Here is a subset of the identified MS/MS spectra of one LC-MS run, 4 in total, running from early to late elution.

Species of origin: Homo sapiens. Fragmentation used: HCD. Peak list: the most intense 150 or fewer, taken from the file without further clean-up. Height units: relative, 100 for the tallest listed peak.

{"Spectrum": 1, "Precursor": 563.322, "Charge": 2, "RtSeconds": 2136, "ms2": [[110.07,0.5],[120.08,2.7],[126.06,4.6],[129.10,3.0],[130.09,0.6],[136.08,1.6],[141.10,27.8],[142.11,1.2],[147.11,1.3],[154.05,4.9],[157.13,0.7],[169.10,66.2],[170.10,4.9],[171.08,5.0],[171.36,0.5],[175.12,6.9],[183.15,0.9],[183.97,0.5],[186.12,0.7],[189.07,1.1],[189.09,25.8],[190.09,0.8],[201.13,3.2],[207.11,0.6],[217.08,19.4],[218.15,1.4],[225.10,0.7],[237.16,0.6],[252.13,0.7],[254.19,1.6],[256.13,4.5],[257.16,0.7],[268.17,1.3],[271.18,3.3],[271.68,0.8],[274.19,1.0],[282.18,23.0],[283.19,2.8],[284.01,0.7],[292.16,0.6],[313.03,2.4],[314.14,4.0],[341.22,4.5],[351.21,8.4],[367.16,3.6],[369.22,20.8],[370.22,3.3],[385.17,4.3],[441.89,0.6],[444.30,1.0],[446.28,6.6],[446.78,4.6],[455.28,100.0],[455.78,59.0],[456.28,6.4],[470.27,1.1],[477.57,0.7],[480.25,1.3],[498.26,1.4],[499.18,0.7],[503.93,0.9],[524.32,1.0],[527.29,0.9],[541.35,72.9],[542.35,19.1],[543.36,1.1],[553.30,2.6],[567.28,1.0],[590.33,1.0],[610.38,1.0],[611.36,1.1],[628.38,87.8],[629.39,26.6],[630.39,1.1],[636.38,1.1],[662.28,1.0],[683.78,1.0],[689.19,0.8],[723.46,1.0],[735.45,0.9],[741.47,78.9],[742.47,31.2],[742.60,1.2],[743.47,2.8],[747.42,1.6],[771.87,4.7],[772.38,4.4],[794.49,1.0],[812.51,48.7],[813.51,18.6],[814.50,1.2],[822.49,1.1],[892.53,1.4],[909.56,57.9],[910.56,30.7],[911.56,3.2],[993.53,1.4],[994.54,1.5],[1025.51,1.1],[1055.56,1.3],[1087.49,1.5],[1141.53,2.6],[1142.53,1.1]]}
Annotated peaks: 141.10: internal PA-CO; 142.11: internal PA-CO isotope; 169.10: internal PA; 170.10: internal PA isotope; 175.12: y_1; 189.09: a_2; 190.09: a_2 isotope; 201.13: internal LS; 217.08: b_2; 256.13: internal SPA; 257.16: y_2-NH3; 268.17: internal PAV; 271.18: y_5^2+; 271.68: y_5^2+ isotope; 274.19: y_2; 282.18: internal PAL; 283.19: internal PAL isotope; 314.14: b_3; 367.16: b_4-H2O; 369.22: internal PALS; 370.22: internal PALS isotope; 385.17: b_4; 444.30: y_4; 446.28: y_9-H2O^2+; 446.78: y_9-H2O^2+ isotope; 455.28: y_9^2+; 455.78: y_9^2+ isotope; 456.28: y_9^2+ 2nd isotope; 480.25: b_5-H2O; 498.26: b_5; 524.32: y_5-NH3; 541.35: y_5; 542.35: y_5 isotope; 543.36: y_5 2nd isotope; 567.28: b_6-H2O; 610.38: y_6-H2O; 628.38: y_6; 629.39: y_6 isotope; 630.39: y_6 2nd isotope; 723.46: y_7-H2O; 741.47: y_7; 742.47: y_7 isotope; 743.47: y_7 2nd isotope; 794.49: y_8-H2O; 812.51: y_8; 813.51: y_8 isotope; 814.50: y_8 2nd isotope; 892.53: y_9-NH3; 909.56: y_9; 910.56: y_9 isotope; 911.56: y_9 2nd isotope
Proposed sequence: SEPALSPAVVR
Confidence: almost certain, 99%
Also possible: none close
Elemental formula: C49H84N14O16; Protein's organism: Homo sapiens; Order taken from the database: S1-E2, A8-V9

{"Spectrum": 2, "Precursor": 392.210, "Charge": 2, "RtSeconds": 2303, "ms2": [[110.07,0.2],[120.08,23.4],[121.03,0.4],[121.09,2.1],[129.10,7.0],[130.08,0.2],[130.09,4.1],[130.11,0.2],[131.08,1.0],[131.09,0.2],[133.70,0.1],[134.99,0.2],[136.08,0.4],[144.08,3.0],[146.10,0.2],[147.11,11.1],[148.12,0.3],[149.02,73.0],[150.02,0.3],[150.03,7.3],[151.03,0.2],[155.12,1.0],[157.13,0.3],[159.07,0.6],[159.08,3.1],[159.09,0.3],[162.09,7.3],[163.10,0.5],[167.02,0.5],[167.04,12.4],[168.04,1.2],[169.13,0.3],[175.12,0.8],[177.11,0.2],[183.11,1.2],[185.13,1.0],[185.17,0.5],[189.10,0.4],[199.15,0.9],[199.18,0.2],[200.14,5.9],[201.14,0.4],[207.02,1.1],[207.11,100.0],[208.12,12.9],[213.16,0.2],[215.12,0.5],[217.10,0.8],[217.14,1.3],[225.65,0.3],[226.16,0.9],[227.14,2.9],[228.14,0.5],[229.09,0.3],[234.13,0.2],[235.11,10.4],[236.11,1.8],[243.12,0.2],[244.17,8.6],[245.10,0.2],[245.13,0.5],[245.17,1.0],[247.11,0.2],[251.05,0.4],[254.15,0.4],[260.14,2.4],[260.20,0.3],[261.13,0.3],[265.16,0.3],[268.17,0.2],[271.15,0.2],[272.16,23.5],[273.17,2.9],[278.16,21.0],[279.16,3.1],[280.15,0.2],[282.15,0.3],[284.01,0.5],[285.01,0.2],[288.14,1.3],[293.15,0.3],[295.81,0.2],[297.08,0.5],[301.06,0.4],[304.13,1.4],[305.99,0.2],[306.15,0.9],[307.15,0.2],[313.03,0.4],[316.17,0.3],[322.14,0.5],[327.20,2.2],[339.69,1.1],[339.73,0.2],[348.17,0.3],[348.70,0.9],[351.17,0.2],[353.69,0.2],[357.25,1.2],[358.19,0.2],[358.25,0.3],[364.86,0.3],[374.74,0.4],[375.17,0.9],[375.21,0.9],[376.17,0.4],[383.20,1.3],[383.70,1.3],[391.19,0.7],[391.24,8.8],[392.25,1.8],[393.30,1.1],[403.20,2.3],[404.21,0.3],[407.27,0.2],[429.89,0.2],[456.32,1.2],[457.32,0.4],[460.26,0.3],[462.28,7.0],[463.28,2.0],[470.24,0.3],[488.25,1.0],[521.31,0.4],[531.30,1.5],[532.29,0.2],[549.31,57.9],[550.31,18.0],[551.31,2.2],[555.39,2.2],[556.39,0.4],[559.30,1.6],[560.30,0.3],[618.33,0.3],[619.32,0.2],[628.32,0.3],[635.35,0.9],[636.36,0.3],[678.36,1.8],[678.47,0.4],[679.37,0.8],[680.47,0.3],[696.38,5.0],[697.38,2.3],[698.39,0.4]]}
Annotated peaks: 120.08: Imm-F; 121.09: Imm-F isotope; 129.10: y_1-H2O; 130.09: y_1-NH3; 130.11: y_1-H2O isotope; 131.08: internal SA-CO; 131.09: y_1-NH3 isotope; 147.11: y_1; 148.12: y_1 isotope; 157.13: internal AL-CO; 159.08: internal SA; 185.13: internal AL; 207.11: a_2; 208.12: a_2 isotope; 217.10: b_2-H2O; 217.14: internal LM-CO; 235.11: b_2; 236.11: b_2 isotope; 245.13: internal LM; 254.15: internal SAL-H2O; 260.14: y_2-H2O; 261.13: y_2-NH3; 272.16: internal SAL; 273.17: internal SAL isotope; 278.16: y_2; 279.16: y_2 isotope; 288.14: internal FSA-H2O; 304.13: b_3-H2O; 306.15: internal FSA; 316.17: internal ALM; 322.14: b_3; 339.69: y_6-H2O^2+; 348.70: y_6^2+; 375.17: b_4-H2O; 383.20: p-H2O^2+; 383.70: p-H2O^2+ isotope; 403.20: internal SALM; 404.21: internal SALM isotope; 462.28: y_4; 463.28: y_4 isotope; 488.25: b_5-H2O; 531.30: y_5-H2O; 532.29: y_5-NH3; 549.31: y_5; 550.31: y_5 isotope; 678.36: y_6-H2O; 679.37: y_6-H2O isotope; 696.38: y_6; 697.38: y_6 isotope; 698.39: y_6 2nd isotope
Proposed sequence: SFSALMK
Confidence: almost certain, 99%
Also possible: none close
Elemental formula: C35H58N8O10S; Order taken from the database: A4-L5

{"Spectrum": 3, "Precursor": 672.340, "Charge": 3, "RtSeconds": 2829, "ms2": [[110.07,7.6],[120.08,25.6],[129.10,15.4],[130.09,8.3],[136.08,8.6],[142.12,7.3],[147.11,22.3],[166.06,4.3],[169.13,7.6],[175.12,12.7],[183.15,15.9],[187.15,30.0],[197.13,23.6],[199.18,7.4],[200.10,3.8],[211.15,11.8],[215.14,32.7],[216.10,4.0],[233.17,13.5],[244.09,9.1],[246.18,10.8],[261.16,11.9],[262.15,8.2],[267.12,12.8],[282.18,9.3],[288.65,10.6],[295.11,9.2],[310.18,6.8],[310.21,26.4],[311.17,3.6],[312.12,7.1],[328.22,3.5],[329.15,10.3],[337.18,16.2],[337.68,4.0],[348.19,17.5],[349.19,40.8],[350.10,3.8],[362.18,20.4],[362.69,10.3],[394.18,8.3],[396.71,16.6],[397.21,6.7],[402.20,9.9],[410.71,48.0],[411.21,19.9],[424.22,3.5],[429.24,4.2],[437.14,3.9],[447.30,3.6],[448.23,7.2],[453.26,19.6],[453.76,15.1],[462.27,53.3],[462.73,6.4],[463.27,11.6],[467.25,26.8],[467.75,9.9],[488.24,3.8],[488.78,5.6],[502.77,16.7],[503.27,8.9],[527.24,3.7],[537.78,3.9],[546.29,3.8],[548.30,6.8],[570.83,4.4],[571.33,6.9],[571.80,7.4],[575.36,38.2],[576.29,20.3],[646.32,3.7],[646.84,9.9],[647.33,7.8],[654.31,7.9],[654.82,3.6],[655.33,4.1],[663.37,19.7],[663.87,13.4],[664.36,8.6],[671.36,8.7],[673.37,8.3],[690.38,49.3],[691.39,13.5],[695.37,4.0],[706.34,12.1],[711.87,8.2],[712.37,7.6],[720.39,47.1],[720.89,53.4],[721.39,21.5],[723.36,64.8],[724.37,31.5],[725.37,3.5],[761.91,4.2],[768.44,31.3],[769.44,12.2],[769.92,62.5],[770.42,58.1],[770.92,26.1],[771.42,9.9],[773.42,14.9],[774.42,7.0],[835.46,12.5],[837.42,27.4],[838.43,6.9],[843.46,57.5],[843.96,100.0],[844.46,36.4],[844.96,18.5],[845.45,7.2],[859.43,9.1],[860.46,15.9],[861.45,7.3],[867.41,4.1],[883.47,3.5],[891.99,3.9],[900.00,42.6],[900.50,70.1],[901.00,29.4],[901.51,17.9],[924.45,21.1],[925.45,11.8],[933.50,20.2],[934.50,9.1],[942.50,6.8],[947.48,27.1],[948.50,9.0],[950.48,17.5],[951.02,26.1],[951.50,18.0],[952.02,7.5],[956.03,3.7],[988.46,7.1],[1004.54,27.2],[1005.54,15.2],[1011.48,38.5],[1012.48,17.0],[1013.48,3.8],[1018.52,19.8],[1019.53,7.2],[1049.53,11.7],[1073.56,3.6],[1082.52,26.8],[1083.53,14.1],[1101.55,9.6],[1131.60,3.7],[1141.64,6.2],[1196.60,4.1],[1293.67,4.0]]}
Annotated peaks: 110.07: Imm-H; 120.08: Imm-F; 169.13: a_2; 175.12: y_1; 197.13: b_2; 262.15: y_2; 282.18: internal PLA; 288.65: b_5^2+; 311.17: b_3; 349.19: y_3; 350.10: internal SM[Oxidation]D; 362.18: b_6^2+; 362.69: b_6^2+ isotope; 402.20: b_7-NH3^2+; 410.71: b_7^2+; 411.21: b_7^2+ isotope; 429.24: internal DLLS; 437.14: internal SSM[Oxidation]D; 448.23: b_4; 462.27: y_4; 462.73: y_8^2+; 463.27: y_4 isotope; 467.25: b_8^2+; 467.75: b_8^2+ isotope; 502.77: b_9^2+; 503.27: b_9^2+ isotope; 527.24: internal NHQF; 537.78: b_10-NH3^2+; 546.29: b_10^2+; 575.36: y_5; 646.84: y_12^2+; 647.33: y_12^2+ isotope; 654.31: b_12-H2O^2+; 654.82: b_12-H2O^2+ isotope; 690.38: y_6; 691.39: y_6 isotope; 695.37: a_6; 706.34: b_6-NH3; 723.36: b_6; 724.37: b_6 isotope; 725.37: b_6 2nd isotope; 773.42: y_7-CH4SO; 774.42: y_7-CH4SO isotope; 837.42: y_7; 838.43: y_7 isotope; 860.46: y_8-CH4SO; 924.45: y_8; 925.45: y_8 isotope; 933.50: b_8; 934.50: b_8 isotope; 947.48: y_9-CH4SO; 948.50: y_9-CH4SO isotope; 950.48: y_17-H2O^2+; 1004.54: b_9; 1005.54: b_9 isotope; 1011.48: y_9; 1012.48: y_9 isotope; 1013.48: y_9 2nd isotope; 1018.52: y_10-CH4SO; 1019.53: y_10-CH4SO isotope; 1073.56: b_10-H2O; 1082.52: y_10; 1083.53: y_10 isotope; 1131.60: y_11-CH4SO
Proposed sequence: PVNHQFPLASSM[Oxidation]DLLSSR
Confidence: highly likely, 90%
Also possible: none close
Elemental formula: C87H139N25O28S; Protein's organism: Homo sapiens; Order taken from the database: P1-V2

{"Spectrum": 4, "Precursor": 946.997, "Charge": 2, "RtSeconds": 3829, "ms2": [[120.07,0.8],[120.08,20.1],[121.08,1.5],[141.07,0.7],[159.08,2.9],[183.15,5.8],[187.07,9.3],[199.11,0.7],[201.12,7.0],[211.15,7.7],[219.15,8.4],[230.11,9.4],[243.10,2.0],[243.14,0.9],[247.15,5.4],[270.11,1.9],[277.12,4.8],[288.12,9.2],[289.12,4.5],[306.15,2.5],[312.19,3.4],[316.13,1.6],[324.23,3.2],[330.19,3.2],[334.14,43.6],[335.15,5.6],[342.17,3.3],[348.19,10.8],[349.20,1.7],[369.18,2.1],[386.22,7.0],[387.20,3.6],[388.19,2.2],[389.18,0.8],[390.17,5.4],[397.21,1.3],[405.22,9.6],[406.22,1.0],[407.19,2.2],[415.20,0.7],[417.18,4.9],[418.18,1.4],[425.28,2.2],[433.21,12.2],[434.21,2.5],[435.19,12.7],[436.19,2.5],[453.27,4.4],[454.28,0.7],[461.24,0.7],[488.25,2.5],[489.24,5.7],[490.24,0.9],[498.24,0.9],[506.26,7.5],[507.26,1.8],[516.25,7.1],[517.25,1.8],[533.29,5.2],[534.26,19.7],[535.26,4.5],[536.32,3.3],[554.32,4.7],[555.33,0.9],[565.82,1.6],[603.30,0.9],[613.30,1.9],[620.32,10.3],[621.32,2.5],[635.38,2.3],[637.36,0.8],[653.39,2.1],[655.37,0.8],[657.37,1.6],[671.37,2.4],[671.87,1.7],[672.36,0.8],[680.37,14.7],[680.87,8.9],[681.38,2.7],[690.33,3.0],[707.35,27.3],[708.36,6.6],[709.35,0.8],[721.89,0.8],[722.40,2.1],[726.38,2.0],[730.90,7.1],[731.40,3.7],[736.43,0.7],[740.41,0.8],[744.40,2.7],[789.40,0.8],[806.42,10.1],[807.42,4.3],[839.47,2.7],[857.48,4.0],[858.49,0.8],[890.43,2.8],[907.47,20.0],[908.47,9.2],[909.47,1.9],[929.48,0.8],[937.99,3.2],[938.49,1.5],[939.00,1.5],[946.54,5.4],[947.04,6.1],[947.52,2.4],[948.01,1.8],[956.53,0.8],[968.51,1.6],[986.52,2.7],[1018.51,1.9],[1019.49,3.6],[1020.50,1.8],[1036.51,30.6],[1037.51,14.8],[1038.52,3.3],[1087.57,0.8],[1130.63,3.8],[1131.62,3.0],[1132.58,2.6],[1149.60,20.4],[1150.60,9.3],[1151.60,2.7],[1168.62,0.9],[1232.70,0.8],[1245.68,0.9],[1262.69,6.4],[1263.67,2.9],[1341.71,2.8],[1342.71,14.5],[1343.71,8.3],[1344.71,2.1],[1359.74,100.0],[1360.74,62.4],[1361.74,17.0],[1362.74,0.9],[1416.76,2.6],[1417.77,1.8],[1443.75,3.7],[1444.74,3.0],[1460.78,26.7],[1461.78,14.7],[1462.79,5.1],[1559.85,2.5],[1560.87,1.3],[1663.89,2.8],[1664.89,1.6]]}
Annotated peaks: 120.08: Imm-F; 121.08: Imm-F isotope; 159.08: a_2; 183.15: internal PL-CO; 187.07: b_2; 199.11: internal TP; 201.12: internal VT; 211.15: internal PL; 219.15: internal FV-CO; 230.11: y_2; 243.14: internal LE; 247.15: internal FV; 277.12: internal EF; 306.15: a_3; 312.19: internal TPL; 316.13: b_3-H2O; 324.23: internal PLL; 330.19: internal FVT-H2O; 334.14: b_3; 335.15: b_3 isotope; 348.19: internal FVT; 349.20: internal FVT isotope; 386.22: y_3; 405.22: a_4; 406.22: a_4 isotope; 415.20: b_4-H2O; 425.28: internal TPLL; 433.21: b_4; 434.21: b_4 isotope; 453.27: internal PLLE; 454.28: internal PLLE isotope; 506.26: a_5; 507.26: a_5 isotope; 516.25: b_5-H2O; 517.25: b_5-H2O isotope; 533.29: y_4; 534.26: b_5; 535.26: b_5 isotope; 554.32: internal PLLET; 555.33: internal PLLET isotope; 613.30: b_6-H2O; 620.32: y_5; 621.32: y_5 isotope; 653.39: internal PLLETV; 671.37: y_12-H2O^2+; 671.87: y_12-H2O^2+ isotope; 672.36: y_12-H2O^2+ 2nd isotope; 680.37: y_12^2+; 680.87: y_12^2+ isotope; 681.38: y_12^2+ 2nd isotope; 690.33: y_6-NH3; 707.35: y_6; 708.36: y_6 isotope; 709.35: y_6 2nd isotope; 721.89: y_13-H2O^2+; 726.38: b_7-H2O; 730.90: y_13^2+; 731.40: y_13^2+ isotope; 744.40: b_7; 789.40: y_7-NH3; 806.42: y_7; 807.42: y_7 isotope; 839.47: b_8-H2O; 857.48: b_8; 858.49: b_8 isotope; 890.43: y_8-NH3; 907.47: y_8; 908.47: y_8 isotope; 909.47: y_8 2nd isotope; 937.99: p-H2O^2+; 938.49: p-H2O^2+ isotope; 968.51: b_9-H2O; 986.52: b_9; 1018.51: y_9-H2O; 1019.49: y_9-NH3; 1020.50: y_9-NH3 isotope; 1036.51: y_9; 1037.51: y_9 isotope; 1038.52: y_9 2nd isotope; 1087.57: b_10; 1132.58: y_10-NH3; 1149.60: y_10; 1150.60: y_10 isotope; 1151.60: y_10 2nd isotope; 1168.62: b_11-H2O; 1262.69: y_11; 1341.71: y_12-H2O; 1342.71: b_13-H2O; 1343.71: b_13-H2O isotope; 1344.71: b_13-H2O 2nd isotope; 1359.74: y_12; 1360.74: y_12 isotope; 1361.74: y_12 2nd isotope; 1362.74: y_12 3rd isotope; 1443.75: y_13-NH3; 1460.78: y_13; 1461.78: y_13 isotope; 1462.79: y_13 2nd isotope; 1559.85: y_14; 1560.87: y_14 isotope
Proposed sequence: GEFVTPLLETVSSFRPN
Confidence: almost certain, 99%
Also possible: none close
Elemental formula: C86H133N21O27; Protein's organism: Homo sapiens; Order taken from the database: G1-E2, P16-N17